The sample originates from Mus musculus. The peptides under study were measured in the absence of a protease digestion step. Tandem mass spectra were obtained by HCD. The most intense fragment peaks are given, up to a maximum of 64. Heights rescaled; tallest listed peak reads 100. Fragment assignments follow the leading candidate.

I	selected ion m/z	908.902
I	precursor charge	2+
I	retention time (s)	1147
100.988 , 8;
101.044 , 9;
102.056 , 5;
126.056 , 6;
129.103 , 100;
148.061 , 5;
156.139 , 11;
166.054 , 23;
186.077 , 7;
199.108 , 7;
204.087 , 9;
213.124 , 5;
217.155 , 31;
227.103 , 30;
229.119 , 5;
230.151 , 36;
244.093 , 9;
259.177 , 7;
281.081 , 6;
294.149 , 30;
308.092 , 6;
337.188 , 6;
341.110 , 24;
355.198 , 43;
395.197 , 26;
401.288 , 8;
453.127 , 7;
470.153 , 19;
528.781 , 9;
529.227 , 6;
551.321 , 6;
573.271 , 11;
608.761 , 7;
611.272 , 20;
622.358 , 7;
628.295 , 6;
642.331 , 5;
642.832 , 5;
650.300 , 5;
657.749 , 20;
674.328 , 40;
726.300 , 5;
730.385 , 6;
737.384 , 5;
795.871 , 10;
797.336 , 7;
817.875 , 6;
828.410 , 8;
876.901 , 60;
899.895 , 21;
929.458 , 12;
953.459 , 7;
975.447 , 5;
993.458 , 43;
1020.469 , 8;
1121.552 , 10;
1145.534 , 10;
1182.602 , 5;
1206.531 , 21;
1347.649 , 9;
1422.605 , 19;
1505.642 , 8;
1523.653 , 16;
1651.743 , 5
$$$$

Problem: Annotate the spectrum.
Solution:
166.054 → y1 +M[Oxidation]
294.149 → y2 +K
395.197 → y3 +T
611.272 → y5 +SE
726.300 → y6 +D
797.336 → y7 +A
993.458 → y9 +PV
1121.552 → y10 +K
1347.649 → y12 +PE
674.328 → y12^2
795.871 → y14^2 +NE
341.110 → b3 +[Gln->pyro-Glu]-QDN
470.153 → b4 +E
1020.469 → b9
1206.531 → b11 +AD
1422.605 → b13 +SE
1523.653 → b14 +T
1651.743 → b15 +K
230.151 → y2-CH4SO
929.458 → y9-CH4SO
975.447 → y9-H2O
642.331 → y12-CH4SO^2
453.127 → b4-NH3
1505.642 → b14-H2O
876.901 → parent-CH4SO^2
899.895 → parent-H2O^2
199.108 → EP-CO internal
227.103 → EP internal
244.093 → NE internal
337.188 → PEK-H2O internal
355.198 → PEK internal
551.321 → PEKPV internal
622.358 → PEKPVA internal
102.056 → immonium E
642.832 → y12-CH4SO^2 M+1

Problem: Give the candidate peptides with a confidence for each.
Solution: [Gln->pyro-Glu]-QDNEPEKPVADSETKM[Oxidation]
Estimated probability: 0.99

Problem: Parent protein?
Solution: Excitatory amino acid transporter 1 (Slc1a3, P56564), residues 528 to 543.

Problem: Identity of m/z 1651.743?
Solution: At m/z 1651.743: b15, corresponding to the first 15 residues (QDNEPEKPVADSETK), charge 1+.